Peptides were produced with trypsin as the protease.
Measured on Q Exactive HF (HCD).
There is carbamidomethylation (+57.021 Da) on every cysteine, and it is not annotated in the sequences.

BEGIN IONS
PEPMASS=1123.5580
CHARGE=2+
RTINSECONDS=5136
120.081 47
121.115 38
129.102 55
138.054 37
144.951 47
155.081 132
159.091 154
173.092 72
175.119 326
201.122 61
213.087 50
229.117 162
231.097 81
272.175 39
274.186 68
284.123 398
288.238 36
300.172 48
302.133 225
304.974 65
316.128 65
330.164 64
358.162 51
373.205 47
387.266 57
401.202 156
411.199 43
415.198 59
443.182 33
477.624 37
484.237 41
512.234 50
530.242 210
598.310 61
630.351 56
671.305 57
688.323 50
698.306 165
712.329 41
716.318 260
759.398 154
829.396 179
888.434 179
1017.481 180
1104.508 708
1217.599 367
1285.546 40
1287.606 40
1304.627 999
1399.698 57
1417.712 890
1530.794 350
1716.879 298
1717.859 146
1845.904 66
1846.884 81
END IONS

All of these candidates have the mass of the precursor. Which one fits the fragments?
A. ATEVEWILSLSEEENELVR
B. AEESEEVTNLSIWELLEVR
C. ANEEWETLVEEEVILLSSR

ATEVEWILSLSEEENELVR, listed as A.

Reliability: very high
Interpreted peaks:
y11: 1304.63
y12: 1417.71
y9: 1104.51
b3-H2O: 284.12
y10: 1217.60
y13: 1530.79
y1: 175.12
y14: 1716.88
b6: 716.32
b3: 302.13
b5: 530.24
y8: 1017.48
y7: 888.43
b7: 829.40
b6-H2O: 698.31
int EV: 229.12
b4: 401.20
imm W: 159.09
y6: 759.40
b2-H2O: 155.08
int TE: 231.10
b2: 173.09
y2: 274.19
y15: 1845.90
int EW: 316.13
int TEV: 330.16
int LS: 201.12
int VEW: 415.20
y3: 387.27
y12-H2O: 1399.70
y5: 630.35
int EVE: 358.16
b5-H2O: 512.23
int TE-H2O: 213.09
a6: 688.32
int WI: 300.17
a4: 373.21
y11-NH3: 1287.61
int WI-CO: 272.18